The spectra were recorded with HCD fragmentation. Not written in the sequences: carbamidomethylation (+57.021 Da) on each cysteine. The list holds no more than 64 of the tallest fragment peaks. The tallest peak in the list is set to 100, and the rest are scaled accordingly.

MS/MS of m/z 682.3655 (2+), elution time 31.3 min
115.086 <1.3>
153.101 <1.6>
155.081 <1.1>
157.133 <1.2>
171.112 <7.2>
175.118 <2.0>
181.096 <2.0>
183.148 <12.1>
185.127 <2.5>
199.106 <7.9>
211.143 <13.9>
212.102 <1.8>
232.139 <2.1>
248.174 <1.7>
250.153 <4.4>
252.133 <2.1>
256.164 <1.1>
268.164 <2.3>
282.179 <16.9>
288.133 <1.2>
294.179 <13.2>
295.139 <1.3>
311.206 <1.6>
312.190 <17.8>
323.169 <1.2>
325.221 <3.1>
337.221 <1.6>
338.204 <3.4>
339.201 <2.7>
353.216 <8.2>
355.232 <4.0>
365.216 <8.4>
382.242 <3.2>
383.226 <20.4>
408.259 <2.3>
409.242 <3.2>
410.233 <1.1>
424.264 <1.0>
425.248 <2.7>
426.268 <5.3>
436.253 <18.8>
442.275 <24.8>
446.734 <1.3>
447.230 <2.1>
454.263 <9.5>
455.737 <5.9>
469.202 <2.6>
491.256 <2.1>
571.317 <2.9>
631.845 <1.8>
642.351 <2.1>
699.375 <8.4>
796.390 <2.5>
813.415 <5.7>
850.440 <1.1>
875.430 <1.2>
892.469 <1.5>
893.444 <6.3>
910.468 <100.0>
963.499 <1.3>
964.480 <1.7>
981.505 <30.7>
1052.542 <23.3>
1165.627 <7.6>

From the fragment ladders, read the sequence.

Since the precursor at m/z 682.3655 has charge 2+, its neutral mass is 1362.716 Da.

y ladder, starting at 19.018 for water plus a proton, read from the C-terminus:
y1 175.118: +156.100 = R
y2 232.139: +57.021 = G
y4 442.275: +210.136 = a gap that may be L/I + P (this step gives no order)
y5 571.317: +129.042 = E
y6 642.351: +71.034 = A
y7 699.375: +57.024 = G
y8 813.415: +114.040 = N
y9 910.468: +97.053 = P
y10 981.505: +71.037 = A
y11 1052.542: +71.037 = A
y12 1165.627: +113.085 = L/I
From the last y ion to the whole peptide (MH+): 198.10 = a gap that may be P + T (this step gives no order)

The b-ion series, read from the N-terminus, with a start of 1.007 (one proton):
b2 199.106: +198.099 = a gap that may be P + T (this step gives no order)
b3 312.190: +113.084 = L/I
b4 383.226: +71.036 = A
b5 454.263: +71.037 = A

Reading, N- to C-terminus: [gap 198.099]LAAPNGAE[gap 210.136]GR (unresolved stretches are given as masses). Leu and Ile weigh the same, so both are written L.

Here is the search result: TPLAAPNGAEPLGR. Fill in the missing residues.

TP weighs 198.100, for the gap of 198.099.
PL weighs 210.137, for the gap of 210.136.
The peptide's calculated mass is 1362.726 Da.

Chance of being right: 99%
Fragment matches: [(157.133, "internal-LA-CO"), (171.112, "a2"), (175.118, "y1"), (181.096, "b2-H2O"), (183.148, "internal-PL-CO"), (185.127, "internal-LA"), (199.106, "b2"), (211.143, "internal-PL"), (212.102, "internal-PN"), (232.139, "y2"), (256.164, "internal-LAA"), (268.164, "internal-PLG"), (282.179, "internal-PLA"), (294.179, "b3-H2O"), (312.190, "b3"), (353.216, "internal-PLAA"), (355.232, "a4"), (365.216, "b4-H2O"), (383.226, "b4"), (424.264, "y4-H2O"), (425.248, "y4-NH3"), (426.268, "a5"), (436.253, "b5-H2O"), (442.275, "y4"), (446.734, "y9-H2O^2"), (447.230, "y9-NH3^2"), (454.263, "b5"), (455.737, "y9^2"), (469.202, "internal-PNGAE"), (491.256, "y10^2"), (571.317, "y5"), (631.845, "y13^2"), (642.351, "y6"), (699.375, "y7"), (796.390, "y8-NH3"), (813.415, "y8"), (893.444, "y9-NH3"), (910.468, "y9"), (963.499, "y10-H2O"), (964.480, "y10-NH3"), (981.505, "y10"), (1052.542, "y11"), (1165.627, "y12")]